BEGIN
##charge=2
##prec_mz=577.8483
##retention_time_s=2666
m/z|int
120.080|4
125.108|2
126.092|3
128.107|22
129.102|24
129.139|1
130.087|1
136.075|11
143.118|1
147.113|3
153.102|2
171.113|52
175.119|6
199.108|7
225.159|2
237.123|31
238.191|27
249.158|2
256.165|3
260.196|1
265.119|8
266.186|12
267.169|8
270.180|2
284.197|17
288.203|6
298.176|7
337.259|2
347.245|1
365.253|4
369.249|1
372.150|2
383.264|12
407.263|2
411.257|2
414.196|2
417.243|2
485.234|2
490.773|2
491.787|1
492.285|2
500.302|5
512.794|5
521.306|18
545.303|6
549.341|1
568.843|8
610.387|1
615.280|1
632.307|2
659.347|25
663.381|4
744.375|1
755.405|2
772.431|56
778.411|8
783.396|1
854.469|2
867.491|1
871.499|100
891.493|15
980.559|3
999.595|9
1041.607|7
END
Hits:
#1 (ac)-IKVLNQELR [99%]
Modifications: acetylation on the N-terminus | Formula: C51H91N15O15 | Precursor mass error: +0.1 ppm | Share of listed intensity explained: 53% | From protein: Apolipoprotein D (APOD, P05090) | Taxon: Homo sapiens | Order not fixed by the main ion series: none
Assigned peaks:
a1+ 128.107
y1+ 175.119
b2-H2O+ 266.186
b2-NH3+ 267.169
b2+ 284.197
y2+ 288.203
b3-H2O+ 365.253
internal-NQE 372.150
b3+ 383.264
y3+ 417.243
internal-LNQE 485.234
y8-NH3++ 491.787
y8-NH3++ isotope 492.285
y8++ 500.302
y4+ 545.303
precursor-H2O++ 568.843
b5+ 610.387
y5+ 659.347
y6-NH3+ 755.405
y6+ 772.431
y7-NH3+ 854.469
b7+ 867.491
y7+ 871.499
y8+ 999.595

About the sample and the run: Origin (species): Homo sapiens. Enzymatic digestion was performed using trypsin. Fragmentation technique: HCD.